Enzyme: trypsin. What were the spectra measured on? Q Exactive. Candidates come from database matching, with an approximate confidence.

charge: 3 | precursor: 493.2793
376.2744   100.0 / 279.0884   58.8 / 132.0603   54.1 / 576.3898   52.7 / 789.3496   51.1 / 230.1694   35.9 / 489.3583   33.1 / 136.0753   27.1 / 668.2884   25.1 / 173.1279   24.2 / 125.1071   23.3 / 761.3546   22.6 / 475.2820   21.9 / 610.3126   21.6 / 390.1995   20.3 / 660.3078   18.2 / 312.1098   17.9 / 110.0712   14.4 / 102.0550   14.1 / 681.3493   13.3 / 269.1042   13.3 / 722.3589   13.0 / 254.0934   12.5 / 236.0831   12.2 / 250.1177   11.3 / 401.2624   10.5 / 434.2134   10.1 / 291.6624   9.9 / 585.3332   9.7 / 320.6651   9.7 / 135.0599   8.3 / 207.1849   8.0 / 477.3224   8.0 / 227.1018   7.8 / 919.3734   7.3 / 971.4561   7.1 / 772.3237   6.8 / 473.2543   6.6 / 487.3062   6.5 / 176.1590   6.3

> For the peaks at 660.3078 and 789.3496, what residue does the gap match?
Here the gap is 129.0418, a match for glutamate (E) with its residue mass of 129.0426.

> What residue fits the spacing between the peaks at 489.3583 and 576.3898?
The distance between the peaks is 87.0315, which fits the residue mass of serine (S), 87.0320.

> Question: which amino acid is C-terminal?
Lysine, symbol K.

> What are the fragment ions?
376.2744 y1 +K[TMT6plex], 489.3583 y2 +L, 576.3898 y3 +S, 434.2134 b3 +NYR, 660.3078 b5 +PE, 789.3496 b6 +E, 772.3237 b6-NH3, 971.4561 b8-H2O, 250.1177 a2, 761.3546 a6, 102.0550 immonium E, 136.0753 immonium Y, 230.1694 intact tag

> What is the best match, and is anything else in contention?
NYRPEEISLK[TMT6plex] 0.99